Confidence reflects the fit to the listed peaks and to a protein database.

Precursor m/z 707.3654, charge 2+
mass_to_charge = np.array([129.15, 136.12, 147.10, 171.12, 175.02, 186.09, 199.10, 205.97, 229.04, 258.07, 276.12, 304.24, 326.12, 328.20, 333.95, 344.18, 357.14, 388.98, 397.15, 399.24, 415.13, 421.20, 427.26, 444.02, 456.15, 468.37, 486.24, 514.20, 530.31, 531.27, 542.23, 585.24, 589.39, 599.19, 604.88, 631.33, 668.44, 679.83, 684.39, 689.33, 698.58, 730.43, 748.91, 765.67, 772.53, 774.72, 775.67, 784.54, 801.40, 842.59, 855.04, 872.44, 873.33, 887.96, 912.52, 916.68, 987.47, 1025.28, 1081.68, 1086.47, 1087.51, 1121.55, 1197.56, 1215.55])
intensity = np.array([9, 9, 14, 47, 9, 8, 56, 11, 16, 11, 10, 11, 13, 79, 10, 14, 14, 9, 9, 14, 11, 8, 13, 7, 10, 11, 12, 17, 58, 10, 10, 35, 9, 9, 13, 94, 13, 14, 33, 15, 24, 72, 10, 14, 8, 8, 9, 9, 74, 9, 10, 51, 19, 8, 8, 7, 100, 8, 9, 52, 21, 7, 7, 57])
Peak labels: a2+ = 171.12, y1+ = 175.02, b2+ = 199.10, y2+ = 304.24, b3+ = 328.20, a4+ = 399.24, b4+ = 427.26, a5+ = 514.20, y4+ = 530.31, y4+ isotope = 531.27, b5+ = 542.23, y5+ = 631.33, b7+ = 684.39, precursor-H2O++ = 698.58, y6+ = 730.43, y7+ = 801.40, y8+ = 872.44, y8+ isotope = 873.33, y9+ = 987.47, y10+ = 1086.47, y10+ isotope = 1087.51, y11-H2O+ = 1197.56, y11+ = 1215.55
Sequence: VVEVDAAVTPEER
Confidence: very strong, 99%
PTMs: none; Formula: C60H100N16O23; Calculated mass: 1412.7147 Da; Precursor error: +1.1 ppm; Share of listed intensity explained: 67%; Cleavages seen: 10 of 12; Source protein: Amyloid-beta precursor protein (APP, P05067); Residues: 735-747; Measured neutral mass: 1412.716 Da

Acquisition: Sample from Homo sapiens. Experimental condition: material: recombinant APP751 protein, in vitro kinase reaction; treatment: LRRK2 wild-type full-length kinase assay; extract: in-gel digest (SDS-PAGE). Proteins were subjected to digestion with trypsin. Acquisition instrument: Orbitrap Fusion. Fragment m/z values are accurate only to about 0.5.